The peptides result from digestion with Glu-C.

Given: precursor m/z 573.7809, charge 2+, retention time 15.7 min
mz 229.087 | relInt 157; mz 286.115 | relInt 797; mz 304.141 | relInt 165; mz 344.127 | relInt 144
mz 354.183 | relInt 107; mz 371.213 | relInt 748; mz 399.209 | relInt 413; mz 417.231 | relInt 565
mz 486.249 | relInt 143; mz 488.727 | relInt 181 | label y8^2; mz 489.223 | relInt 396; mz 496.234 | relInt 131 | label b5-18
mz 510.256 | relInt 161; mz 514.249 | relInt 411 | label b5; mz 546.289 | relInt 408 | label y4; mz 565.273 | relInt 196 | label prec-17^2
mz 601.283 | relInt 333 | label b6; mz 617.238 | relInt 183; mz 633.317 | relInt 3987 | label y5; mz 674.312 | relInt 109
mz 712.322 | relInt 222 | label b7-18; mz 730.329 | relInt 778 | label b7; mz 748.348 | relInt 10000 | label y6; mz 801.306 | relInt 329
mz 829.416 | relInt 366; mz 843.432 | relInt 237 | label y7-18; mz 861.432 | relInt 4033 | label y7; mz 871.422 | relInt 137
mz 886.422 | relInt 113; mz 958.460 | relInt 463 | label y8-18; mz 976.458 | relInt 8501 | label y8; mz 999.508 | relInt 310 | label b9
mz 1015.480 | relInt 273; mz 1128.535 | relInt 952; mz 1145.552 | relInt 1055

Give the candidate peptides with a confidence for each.
GIDIDSEIRE - very high, 99%

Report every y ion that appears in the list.
y4, y5, y6, y7 and y8.

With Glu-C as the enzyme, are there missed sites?
1, C-terminal to E7.